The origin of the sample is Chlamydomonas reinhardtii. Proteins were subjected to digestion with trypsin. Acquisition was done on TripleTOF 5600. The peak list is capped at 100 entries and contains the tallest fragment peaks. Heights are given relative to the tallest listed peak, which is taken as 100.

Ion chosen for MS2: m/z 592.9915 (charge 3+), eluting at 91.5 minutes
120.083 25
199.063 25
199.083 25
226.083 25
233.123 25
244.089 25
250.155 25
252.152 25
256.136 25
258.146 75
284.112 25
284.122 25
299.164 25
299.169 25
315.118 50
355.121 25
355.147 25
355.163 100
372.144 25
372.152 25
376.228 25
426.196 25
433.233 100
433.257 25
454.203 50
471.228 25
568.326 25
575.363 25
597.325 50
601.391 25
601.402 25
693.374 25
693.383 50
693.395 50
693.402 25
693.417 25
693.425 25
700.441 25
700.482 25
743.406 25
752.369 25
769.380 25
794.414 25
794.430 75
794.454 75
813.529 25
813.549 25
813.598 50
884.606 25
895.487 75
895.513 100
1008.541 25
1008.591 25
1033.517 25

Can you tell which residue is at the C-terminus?
Lysine, i.e. K.

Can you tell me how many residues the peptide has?
Peptide length = 17 residues.

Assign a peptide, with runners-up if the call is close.
NEAGVLGQITTFLGTQK (prob. 99%)

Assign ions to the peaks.
y4: 433.233
y6 +FL: 693.395
y7 +T: 794.430
y8 +T: 895.487
y9 +I: 1008.591
y11^2+ +GQ: 597.325
b2 +NE: 244.089
b4 +AG: 372.152
b5 +V: 471.228
b8 +LGQ: 769.380
y2-NH3: 258.146
b2-H2O: 226.083
b4-NH3: 355.121
b8-NH3: 752.369
int LGQ: 299.169
imm(F): 120.083

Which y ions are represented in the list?
y4, y6, y7, y8, y9 and y11.

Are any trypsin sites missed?
None.

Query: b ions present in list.
b2, b4, b5 and b8.

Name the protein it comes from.
Phosphoglycerate dehydrogenase (CHLRE_07g344550v5, A0A2K3DKU5), residues 428 to 444.